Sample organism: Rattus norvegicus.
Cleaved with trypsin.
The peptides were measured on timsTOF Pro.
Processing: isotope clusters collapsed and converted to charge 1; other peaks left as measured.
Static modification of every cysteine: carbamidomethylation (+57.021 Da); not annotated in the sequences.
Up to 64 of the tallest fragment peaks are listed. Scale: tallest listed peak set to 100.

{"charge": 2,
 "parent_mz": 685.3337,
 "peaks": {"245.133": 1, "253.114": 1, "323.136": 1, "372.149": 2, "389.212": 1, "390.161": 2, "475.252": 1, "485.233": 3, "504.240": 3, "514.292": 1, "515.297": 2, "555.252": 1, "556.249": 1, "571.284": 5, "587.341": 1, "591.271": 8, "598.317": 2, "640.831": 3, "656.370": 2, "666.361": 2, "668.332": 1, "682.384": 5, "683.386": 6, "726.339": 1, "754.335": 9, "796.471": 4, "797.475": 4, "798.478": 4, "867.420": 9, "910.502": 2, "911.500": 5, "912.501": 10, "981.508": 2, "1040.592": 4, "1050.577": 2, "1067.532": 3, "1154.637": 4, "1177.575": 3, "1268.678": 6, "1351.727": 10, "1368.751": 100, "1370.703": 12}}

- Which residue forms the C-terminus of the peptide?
  K = lysine.

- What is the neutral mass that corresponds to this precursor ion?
  (m/z − 1.00728) × 2 = 1368.653 Da.

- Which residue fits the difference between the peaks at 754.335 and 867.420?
  Here the gap is 113.085, a match for leucine or isoleucine (L/I) with its residue mass of 113.084.

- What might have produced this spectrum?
  SSQSLLYSENNK (0.99)

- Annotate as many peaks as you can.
  y6+ = 754.335, y7+ = 867.420, y5+ = 591.271, y4+ = 504.240, y10-H2O+ = 1177.575, b5-H2O+ = 485.233, y9+ = 1067.532, b4+ = 390.161, b6-H2O+ = 598.317, b4-H2O+ = 372.149

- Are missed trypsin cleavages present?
  Zero missed sites.

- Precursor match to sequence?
  Calc. m/z 685.3333, error +0.5 ppm.

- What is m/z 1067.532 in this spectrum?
  m/z 1067.532 is identified as y9+, representing the last 9 residues (SLLYSENNK), charge 1+.

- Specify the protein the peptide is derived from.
  Ig-like domain-containing protein (A0ABK0M4Z8), residues 45 to 56.